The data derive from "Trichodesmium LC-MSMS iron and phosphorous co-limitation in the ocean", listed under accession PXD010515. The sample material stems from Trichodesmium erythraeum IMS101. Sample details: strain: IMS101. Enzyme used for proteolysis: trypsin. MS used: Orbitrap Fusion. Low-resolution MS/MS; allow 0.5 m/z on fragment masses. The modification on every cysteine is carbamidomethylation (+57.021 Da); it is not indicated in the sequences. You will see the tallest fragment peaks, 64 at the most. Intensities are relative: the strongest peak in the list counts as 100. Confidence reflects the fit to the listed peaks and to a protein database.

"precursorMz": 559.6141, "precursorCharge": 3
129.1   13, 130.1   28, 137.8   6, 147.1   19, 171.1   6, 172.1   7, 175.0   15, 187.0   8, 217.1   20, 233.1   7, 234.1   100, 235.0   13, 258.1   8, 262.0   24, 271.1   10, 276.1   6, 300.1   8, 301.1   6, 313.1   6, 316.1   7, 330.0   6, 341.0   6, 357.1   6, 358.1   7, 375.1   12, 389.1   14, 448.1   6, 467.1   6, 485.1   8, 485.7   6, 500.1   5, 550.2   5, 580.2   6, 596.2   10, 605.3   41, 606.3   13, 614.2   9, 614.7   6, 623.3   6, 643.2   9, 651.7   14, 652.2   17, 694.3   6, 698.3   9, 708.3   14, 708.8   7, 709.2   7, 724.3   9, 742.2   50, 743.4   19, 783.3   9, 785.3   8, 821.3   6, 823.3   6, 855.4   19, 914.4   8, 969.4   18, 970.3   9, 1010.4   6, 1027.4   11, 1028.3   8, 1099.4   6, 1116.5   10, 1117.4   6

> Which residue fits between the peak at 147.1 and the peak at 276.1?
They sit 129.0 apart, and that matches glutamate (E) (residue mass 129.0).

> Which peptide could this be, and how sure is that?
NFLGEFNLHSELEK
Confidence: secure

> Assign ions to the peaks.
  234.1 a2
  742.2 y6
  605.3 y5
  262.0 b2
  743.4 y6 isotope
  147.1 y1
  855.4 y7
  969.4 y8
  652.2 y11 2+
  389.1 y3
  708.3 b6 or y12 2+
  129.1 y1-H2O
  606.3 y5 isotope
  375.1 b3
  1116.5 y9
  724.3 y6-H2O
  970.3 y8 isotope
  614.2 y10-H2O 2+
  643.2 y11-NH3 2+ or y11-H2O 2+
  258.1 y2-H2O
  485.1 y8 2+
  358.1 b3-NH3
  1117.4 y9 isotope
  623.3 y10 2+
  276.1 y2
  580.2 b10 2+
  357.1 b3-H2O
  1099.4 y9-NH3
  500.1 y4-H2O